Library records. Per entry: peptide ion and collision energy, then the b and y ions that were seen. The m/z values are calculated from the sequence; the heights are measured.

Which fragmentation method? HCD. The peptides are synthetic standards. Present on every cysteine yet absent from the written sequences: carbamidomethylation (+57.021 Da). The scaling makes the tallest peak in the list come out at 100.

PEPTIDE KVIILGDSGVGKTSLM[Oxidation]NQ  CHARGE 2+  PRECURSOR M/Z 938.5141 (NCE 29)
147.076	14	y_1
228.171	20	b_2
261.119	31	y_2
341.255	64	b_3
408.155	28	y_3
454.339	84	b_4
521.239	7	y_4
567.423	81	b_5
608.271	7	y_5
624.444	15	b_6
709.319	10	y_6
711.848	3	y_14^2
734.940	6	b_15^2
739.471	36	b_7
808.458	9	b_16^2
826.503	19	b_8
837.413	9	y_7
865.479	32	b_17^2
874.467	17	y_17^2
883.525	11	b_9
894.435	50	y_8
982.593	36	b_10
993.503	8	y_9
1039.615	6	b_11
1050.525	23	y_10
1137.557	42	y_11
1167.710	14	b_12
1252.584	20	y_12
1268.757	10	b_13
1309.605	100	y_13
1355.789	9	b_14
1422.689	72	y_14
1468.873	23	b_15
1535.773	32	y_15
1615.909	9	b_16
1648.857	15	y_16

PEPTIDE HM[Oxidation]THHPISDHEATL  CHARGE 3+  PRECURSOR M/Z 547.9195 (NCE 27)
132.102	12	y_1
233.150	67	y_2
285.102	13	b_2
304.187	6	y_3
330.637	100	b_5^2
379.164	6	b_6^2
386.149	4	b_3
433.229	6	y_4
435.706	12	b_7^2
491.746	81	y_9^2
523.208	50	b_4
536.735	17	b_9^2
560.275	13	y_10^2
570.288	6	y_5
605.265	38	b_10^2
660.267	67	b_5
669.786	54	b_11^2
679.328	21	y_12^2
705.304	67	b_12^2
752.846	15	y_13^2
755.828	10	b_13^2
772.347	17	y_7
870.404	6	b_7
982.484	58	y_9

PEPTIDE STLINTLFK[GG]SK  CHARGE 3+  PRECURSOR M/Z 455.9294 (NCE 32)
147.113	3	y_1
189.087	15	b_2
234.145	16	y_2
302.171	9	b_3
312.179	2	y_4^2
415.255	7	b_4
476.283	33	y_3
529.298	3	b_5
623.351	100	y_4
630.346	8	b_6
736.435	13	y_5
837.483	10	y_6
951.526	17	y_7
1064.610	2	y_8

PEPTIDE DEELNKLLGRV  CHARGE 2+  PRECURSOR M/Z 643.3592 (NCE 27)
245.077	48	b_2
274.187	5	y_2
331.209	65	y_3
374.119	96	b_3
400.261	7	y_7^2
444.293	62	y_4
456.803	42	y_8^2
487.203	24	b_4
521.324	96	y_9^2
557.377	93	y_5
584.820	49	b_10^2
585.846	100	y_10^2
601.246	11	b_5
685.472	50	y_6
729.341	7	b_6
799.515	95	y_7
842.425	31	b_7
912.599	36	y_8
955.509	26	b_8
1041.641	22	y_9

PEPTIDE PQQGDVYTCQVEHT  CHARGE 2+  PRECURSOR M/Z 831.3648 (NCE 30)
226.119	100	b_2
257.124	43	y_2
354.177	35	b_3
386.167	19	y_3
485.235	11	y_4
519.221	1	y_8^2
526.226	27	b_5
613.294	7	y_5
625.294	12	b_6
718.809	1	y_12^2
771.836	10	b_13^2
773.325	17	y_6
782.838	4	y_13^2
788.357	9	b_7
874.372	27	y_7
889.405	3	b_8
1037.436	35	y_8
1049.436	3	b_9
1136.504	17	y_9
1177.494	4	b_10
1251.531	7	y_10
1276.563	4	b_11
1308.552	32	y_11
1405.605	5	b_12
1436.611	20	y_12